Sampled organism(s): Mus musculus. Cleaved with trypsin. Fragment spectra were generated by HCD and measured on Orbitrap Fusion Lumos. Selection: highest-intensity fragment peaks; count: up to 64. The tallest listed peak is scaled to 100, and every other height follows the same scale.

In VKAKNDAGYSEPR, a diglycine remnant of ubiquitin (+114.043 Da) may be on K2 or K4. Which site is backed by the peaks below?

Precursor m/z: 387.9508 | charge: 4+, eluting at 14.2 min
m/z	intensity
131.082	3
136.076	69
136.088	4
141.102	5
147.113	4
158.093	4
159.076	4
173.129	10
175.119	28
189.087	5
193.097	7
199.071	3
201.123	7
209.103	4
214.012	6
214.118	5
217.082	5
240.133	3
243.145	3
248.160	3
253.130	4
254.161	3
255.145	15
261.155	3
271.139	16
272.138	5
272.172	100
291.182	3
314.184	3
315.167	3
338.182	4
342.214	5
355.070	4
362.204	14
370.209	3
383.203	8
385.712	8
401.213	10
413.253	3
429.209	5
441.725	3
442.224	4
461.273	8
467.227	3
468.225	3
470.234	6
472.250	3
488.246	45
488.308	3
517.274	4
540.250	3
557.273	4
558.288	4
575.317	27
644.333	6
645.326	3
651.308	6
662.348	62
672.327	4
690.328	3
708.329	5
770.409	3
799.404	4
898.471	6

A modification at K2 accounts for b2 at 342.214 and b3 at 413.253, whereas one at K4 does not. Position of the modification: K2. Written out: VK[GG]AKNDAGYSEPR.

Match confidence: high, 95%
Assignments:
136.076	immonium Y
158.093	y1-NH3
175.119	y1
189.087	int SE-CO
199.071	int SE-H2O
217.082	int SE
243.145	int KN
254.161	y2-H2O
255.145	y2-NH3
272.172	y2
314.184	int K[GG]A
342.214	b2
383.203	y3-H2O
385.712	b6++
401.213	y3
413.253	b3
429.209	int AKND
470.234	y4-H2O
488.246	y4
651.308	y5
690.328	y6-H2O
708.329	y6
770.409	b6
898.471	b8
Looks chimeric with: LSNVGGTK, charge 2, m/z 388.22; its peaks: y1 147.113, b2 201.123, y2 248.160, b3 315.167, y4 362.204, y5 461.273, y6 575.317, y7 662.348